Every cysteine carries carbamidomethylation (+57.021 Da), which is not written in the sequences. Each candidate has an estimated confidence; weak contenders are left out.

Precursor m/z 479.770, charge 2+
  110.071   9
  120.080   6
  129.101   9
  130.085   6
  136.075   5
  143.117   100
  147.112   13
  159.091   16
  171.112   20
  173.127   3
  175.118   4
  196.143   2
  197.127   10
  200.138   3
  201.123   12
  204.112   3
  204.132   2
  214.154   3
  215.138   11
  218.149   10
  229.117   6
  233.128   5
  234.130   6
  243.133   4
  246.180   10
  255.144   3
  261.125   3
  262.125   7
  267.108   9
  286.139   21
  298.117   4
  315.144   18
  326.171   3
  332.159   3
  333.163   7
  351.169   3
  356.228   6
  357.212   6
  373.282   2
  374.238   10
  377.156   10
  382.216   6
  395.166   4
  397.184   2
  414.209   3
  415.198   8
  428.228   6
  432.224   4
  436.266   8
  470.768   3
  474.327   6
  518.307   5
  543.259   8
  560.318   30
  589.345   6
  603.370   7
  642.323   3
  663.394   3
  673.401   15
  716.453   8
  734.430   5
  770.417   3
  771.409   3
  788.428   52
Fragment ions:
  143.12 a2
  788.43 y7
  286.14 internal TSP
  171.11 b2
  159.09 imm. W
  147.11 y1
  129.10 y1-18
  130.09 y1-17
  771.41 y7-17
  200.14 a3
  470.77 p-18^2
  770.42 y7-18
  414.21 b4
Suggested sequence: LGGWTSPLK - 75%
Measured neutral mass: 957.525 Da

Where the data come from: Sample species: Homo sapiens. Sample conditions: material: retinal pigment epithelium, organelle-enriched fraction; clinical group: no AMD (Minnesota Grading System stage 1). Enzyme used for proteolysis: trypsin. Mass spectrometer used: Orbitrap Fusion Lumos.